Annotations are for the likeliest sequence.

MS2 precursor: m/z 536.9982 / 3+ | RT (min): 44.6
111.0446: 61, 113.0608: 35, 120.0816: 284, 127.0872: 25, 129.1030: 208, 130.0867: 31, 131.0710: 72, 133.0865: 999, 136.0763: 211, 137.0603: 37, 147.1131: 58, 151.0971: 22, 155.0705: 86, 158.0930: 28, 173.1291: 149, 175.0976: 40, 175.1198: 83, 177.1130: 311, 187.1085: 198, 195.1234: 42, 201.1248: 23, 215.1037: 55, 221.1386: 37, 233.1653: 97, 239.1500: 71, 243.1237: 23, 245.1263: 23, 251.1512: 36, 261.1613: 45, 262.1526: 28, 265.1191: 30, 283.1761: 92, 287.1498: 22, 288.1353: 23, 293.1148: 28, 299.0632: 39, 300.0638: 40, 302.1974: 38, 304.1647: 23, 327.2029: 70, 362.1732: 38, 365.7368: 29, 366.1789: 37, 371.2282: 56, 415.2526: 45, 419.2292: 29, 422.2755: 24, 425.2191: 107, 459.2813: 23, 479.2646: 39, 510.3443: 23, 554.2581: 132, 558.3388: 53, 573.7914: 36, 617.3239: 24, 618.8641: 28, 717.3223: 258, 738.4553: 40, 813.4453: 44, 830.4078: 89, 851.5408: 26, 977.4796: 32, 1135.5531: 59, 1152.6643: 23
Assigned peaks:
| m/z | ion |
|---|---|
| 147.1131 | y1 |
| 510.3443 | y4 |
| 738.4553 | y6 |
| 851.5408 | y7 |
| 201.1248 | b2 |
| 618.8641 | b11++ |
| 129.1030 | y1-H2O |
| 130.0867 | y1-NH3 |
| 173.1291 | a2 |
| 120.0816 | immonium F |
Candidate sequences:
* SLKKGPFIDLHLLK - 90%
Theoretical neutral mass: 1607.9763 Da
Explained intensity: 17%
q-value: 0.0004
Observed mass: 1607.973 Da
Stretches of unproven order: S1-L2, K3-F7, D9-L10

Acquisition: Protein cleavage by trypsin. The measurements used Q Exactive HF as the mass spectrometer and HCD for fragmentation.